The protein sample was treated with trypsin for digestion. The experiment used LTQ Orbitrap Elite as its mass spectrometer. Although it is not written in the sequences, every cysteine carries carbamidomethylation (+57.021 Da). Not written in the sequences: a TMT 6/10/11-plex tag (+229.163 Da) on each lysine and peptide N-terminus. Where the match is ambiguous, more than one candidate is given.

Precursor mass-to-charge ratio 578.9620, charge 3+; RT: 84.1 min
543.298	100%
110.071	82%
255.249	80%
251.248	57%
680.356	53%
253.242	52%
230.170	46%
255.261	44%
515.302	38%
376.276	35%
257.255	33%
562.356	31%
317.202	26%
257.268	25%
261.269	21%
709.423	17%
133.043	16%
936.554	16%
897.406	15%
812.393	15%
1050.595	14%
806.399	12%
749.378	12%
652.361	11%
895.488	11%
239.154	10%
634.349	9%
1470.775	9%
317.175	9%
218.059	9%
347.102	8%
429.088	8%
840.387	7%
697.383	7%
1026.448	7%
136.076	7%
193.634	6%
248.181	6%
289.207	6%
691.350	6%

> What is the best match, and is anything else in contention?
SPEHCGEFWK [high]

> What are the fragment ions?
110.071 Imm-H
133.043 Imm-C(cam)
218.059 CG internal
230.170 intact tag
289.207 a1+
317.202 b1+
347.102 CGE internal
376.276 y1+
515.302 a3+
543.298 b3+
562.356 y2+
652.361 a4+
680.356 b4+
709.423 y3+
812.393 a5+
840.387 b5+
895.488 y5+
897.406 b6+
1026.448 b7+

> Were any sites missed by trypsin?
None were missed.

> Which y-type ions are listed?
y1, y2, y3 and y5.

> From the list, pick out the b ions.
b1, b3, b4, b5, b6 and b7.

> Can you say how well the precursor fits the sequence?
The m/z calculates to 578.9607, so the error is +2.3 ppm.